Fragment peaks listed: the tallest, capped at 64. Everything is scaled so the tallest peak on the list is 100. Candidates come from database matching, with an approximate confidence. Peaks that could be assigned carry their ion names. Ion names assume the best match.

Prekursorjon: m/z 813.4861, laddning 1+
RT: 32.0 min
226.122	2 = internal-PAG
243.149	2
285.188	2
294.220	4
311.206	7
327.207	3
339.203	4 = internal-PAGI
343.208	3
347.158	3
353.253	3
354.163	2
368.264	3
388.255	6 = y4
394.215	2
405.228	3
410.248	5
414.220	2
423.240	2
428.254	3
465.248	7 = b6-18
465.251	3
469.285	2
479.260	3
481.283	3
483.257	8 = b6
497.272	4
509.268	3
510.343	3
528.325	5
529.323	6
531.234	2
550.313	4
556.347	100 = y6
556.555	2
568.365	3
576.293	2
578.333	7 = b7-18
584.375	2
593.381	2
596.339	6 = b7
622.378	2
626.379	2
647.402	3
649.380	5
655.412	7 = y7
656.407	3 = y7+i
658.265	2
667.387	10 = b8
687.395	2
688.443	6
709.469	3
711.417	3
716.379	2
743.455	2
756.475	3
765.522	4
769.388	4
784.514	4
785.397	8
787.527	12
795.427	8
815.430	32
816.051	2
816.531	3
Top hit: ASVPAGIAK
Assignment confidence: medium
Next best: EKPAGLKA (very low)
The fragments do not clearly separate these candidates.
Measured neutral mass: 812.479 Da

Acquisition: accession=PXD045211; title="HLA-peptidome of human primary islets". The biological material was derived from Homo sapiens. Experimental condition: material: pancreatic islets; clinical group: non-diabetic donor; treatment: none (untreated); extract: HLA class I-bound peptides (W6/32 immunoprecipitation). Protease treatment was omitted before the peptides were measured. Spectra from timsTOF SCP.